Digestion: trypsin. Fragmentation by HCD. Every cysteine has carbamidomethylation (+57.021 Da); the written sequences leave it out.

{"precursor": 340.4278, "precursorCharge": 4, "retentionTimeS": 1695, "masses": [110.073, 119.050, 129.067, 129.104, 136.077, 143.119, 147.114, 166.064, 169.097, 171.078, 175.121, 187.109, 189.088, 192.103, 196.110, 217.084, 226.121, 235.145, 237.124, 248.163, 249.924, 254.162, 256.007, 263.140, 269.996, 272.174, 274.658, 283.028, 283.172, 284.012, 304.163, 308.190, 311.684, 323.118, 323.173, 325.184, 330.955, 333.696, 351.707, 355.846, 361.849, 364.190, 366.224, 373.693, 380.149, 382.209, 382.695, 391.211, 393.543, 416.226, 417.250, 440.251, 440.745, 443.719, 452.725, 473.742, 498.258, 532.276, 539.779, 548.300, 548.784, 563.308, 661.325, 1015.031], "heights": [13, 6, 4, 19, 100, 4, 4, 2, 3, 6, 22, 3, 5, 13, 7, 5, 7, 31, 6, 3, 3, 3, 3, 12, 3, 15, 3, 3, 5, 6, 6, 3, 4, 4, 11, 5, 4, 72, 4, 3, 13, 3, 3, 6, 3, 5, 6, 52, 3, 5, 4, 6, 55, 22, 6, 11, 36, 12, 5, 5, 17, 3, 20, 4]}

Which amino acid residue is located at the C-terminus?
The residue is arginine (R).

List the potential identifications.
VYTDVN[+0.9840]THRPR, probability 99%

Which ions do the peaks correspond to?
175.121 → y1
272.174 → y2
283.172 → y4^2+
333.696 → y5^2+
391.211 → y6^2+
440.745 → y7^2+
498.258 → y8^2+
548.784 → y9^2+
263.140 → b2
364.190 → b3
254.162 → y2-H2O
274.658 → y4-NH3^2+
325.184 → y5-NH3^2+
382.209 → y6-H2O^2+
382.695 → y6-NH3^2+
539.779 → y9-H2O^2+
235.145 → a2
189.088 → internal-TD-CO
217.084 → internal-TD
380.149 → internal-YTD
110.073 → H immonium
136.077 → Y immonium

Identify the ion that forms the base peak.
The peak at m/z 136.077 is the ion Y immonium, which here means the immonium ion of tyrosine.

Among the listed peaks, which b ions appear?
b2 and b3.